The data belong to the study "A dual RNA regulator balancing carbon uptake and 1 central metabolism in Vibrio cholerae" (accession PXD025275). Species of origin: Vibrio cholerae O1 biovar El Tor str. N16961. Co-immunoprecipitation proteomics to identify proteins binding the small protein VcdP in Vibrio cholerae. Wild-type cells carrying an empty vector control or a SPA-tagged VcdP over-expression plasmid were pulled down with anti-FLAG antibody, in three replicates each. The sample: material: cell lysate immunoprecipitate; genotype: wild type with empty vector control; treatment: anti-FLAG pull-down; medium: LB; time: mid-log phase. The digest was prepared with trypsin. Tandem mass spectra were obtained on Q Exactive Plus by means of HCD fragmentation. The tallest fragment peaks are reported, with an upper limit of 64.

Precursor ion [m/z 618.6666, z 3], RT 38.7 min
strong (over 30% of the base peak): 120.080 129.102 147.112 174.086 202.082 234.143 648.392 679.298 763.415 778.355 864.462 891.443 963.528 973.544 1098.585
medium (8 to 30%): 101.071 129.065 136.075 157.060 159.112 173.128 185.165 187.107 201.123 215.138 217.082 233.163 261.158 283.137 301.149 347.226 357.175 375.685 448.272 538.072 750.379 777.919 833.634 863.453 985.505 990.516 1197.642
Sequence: NSVLDQVIVTDSITLSK, carrying a sodium ion in place of a proton (+21.982 Da) at an undetermined site
Conf.: probable
Protein: Ribose-phosphate pyrophosphokinase (prs, Q9KQ22) | Location: 263-279 | Precursor neutral mass: 1852.978 Da
Peak labels: 147.112: y1+; 234.143: y2+; 347.226: y3+; 448.272: y4+; 648.392: y6+; 763.415: y7+; 864.462: y8+; 963.528: y9+; 202.082: b2+; 301.149: b3+; 679.298: b6+; 891.443: b8+; 990.516: b9+; 129.102: y1-H2O+; 283.137: b3-H2O+; 174.086: a2+; 863.453: a8+; 159.112: int SV-CO; 173.128: int VT-CO; 187.107: int SV; 201.123: int VT; 215.138: int IT; 217.082: int TD; 101.071: imm Q